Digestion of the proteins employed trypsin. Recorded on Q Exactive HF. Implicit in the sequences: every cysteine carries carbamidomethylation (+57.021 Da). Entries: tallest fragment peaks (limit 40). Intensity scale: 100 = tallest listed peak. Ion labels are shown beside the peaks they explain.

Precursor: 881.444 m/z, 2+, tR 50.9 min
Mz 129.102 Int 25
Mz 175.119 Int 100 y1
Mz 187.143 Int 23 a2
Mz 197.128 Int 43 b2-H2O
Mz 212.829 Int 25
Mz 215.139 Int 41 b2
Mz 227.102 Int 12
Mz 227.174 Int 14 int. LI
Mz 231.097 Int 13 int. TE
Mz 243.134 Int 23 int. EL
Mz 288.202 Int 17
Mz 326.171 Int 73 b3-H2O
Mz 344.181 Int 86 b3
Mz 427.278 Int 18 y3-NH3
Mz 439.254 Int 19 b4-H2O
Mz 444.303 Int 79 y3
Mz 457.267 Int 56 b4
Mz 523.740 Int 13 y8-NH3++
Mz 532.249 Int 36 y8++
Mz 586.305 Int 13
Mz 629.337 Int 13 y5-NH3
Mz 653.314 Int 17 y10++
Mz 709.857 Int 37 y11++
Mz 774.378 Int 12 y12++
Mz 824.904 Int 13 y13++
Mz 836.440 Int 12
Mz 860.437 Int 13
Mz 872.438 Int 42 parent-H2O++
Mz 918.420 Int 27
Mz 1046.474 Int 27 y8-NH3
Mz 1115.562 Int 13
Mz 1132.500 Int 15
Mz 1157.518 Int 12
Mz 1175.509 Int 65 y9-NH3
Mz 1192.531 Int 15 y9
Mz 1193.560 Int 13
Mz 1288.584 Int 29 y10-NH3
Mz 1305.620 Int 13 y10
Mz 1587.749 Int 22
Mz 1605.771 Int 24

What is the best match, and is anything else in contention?
LTELIEQCESDLRR
Chance of being right: 99%
Lower-ranked matches: -

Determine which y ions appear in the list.
y1, y3, y8, y9, y10, y11, y12 and y13.

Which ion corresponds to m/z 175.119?
Identity of m/z 175.119: y1 - the last residue (R), charge 1+.

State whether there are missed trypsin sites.
1 missed: after R13.

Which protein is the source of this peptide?
Calcium uniporter protein (DPMN_035706, A0A9D4RN81), residues 303 to 316.